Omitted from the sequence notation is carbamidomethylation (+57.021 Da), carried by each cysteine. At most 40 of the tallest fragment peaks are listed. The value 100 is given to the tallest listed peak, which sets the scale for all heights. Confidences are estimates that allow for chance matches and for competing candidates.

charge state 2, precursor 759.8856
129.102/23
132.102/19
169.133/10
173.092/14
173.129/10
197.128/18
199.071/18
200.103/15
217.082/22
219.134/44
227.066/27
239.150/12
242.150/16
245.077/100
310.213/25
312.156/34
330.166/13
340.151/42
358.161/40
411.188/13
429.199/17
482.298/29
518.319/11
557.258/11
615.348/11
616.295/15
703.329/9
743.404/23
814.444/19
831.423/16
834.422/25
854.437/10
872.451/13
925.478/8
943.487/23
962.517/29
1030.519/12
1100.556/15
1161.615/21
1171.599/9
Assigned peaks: {"132.102": "y1", "200.103": "AQ internal", "217.082": "a2", "219.134": "y2", "227.066": "b2-18", "245.077": "b2", "330.166": "a3", "340.151": "b3-18", "358.161": "b3", "411.188": "b4-18", "429.199": "b4", "557.258": "b5", "834.422": "y8", "962.517": "y9", "1100.556": "b10", "1161.615": "y11", "1171.599": "b11"}
Candidates:
  EDIAQKSKAEAESL | 0.99
Formula: C63H107N17O26; Calculated mass: 1517.7573 Da; Mass error: -0.4 ppm; Intensity explained: 55%; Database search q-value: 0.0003; Protein's organism: Homo sapiens

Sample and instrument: The sample analysed here came from Caenorhabditis elegans. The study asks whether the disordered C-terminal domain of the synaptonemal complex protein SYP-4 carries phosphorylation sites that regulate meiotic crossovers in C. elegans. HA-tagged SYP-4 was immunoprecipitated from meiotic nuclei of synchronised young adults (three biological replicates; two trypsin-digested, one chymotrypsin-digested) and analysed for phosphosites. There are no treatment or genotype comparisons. Sample conditions: strain: syp-4::ha(ie29); gfp::cosa-1(meIs8); genotype: HA-tagged SYP-4, GFP-tagged COSA-1; material: meiotic nuclei from germline; time: young adult (48 hours after L1); medium: peptone-enriched nematode growth medium with E. coli OP50; treatment: bait: anti-HA antibody (SYP-4::HA); extract: anti-HA immunoprecipitation, in-gel digestion. The protein sample was treated with chymotrypsin for digestion.